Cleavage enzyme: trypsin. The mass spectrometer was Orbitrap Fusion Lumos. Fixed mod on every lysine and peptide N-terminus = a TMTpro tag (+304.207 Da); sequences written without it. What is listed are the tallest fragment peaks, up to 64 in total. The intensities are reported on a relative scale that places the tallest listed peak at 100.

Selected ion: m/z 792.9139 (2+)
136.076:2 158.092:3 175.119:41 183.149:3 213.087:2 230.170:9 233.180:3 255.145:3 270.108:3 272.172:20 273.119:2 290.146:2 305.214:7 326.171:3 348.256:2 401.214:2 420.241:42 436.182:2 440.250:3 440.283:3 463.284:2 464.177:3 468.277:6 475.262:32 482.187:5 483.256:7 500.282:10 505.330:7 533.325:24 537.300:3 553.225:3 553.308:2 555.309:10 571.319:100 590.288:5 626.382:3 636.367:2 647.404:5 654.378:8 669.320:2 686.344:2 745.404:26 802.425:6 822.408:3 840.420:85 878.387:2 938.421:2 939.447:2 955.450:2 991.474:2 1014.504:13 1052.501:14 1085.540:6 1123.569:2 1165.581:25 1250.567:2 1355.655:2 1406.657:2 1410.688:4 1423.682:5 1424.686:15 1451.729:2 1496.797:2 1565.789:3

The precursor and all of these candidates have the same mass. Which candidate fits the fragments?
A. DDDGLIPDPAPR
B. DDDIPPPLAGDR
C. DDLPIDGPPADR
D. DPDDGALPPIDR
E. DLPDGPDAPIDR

The answer is E.

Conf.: high
Ion assignments: {"y1-NH3": 158.092, "y1": 175.119, "PD internal": 213.087, "PDG internal": 270.108, "y2-NH3": 273.119, "y2": 290.146, "whole tag": 305.214, "LPD internal": 326.171, "b1": 420.241, "PDGPD internal": 482.187, "y4-NH3": 483.256, "y4": 500.282, "a2": 505.330, "b2": 533.325, "PDGPDA internal": 553.225, "y5-H2O": 553.308, "y5": 571.319, "y6-NH3": 669.320, "y6": 686.344, "b4": 745.404, "b5": 802.425, "y8-H2O": 822.408, "y8": 840.420, "y9-NH3": 938.421, "y9": 955.450, "b7": 1014.504, "y10": 1052.501, "b8": 1085.540, "y11": 1165.581}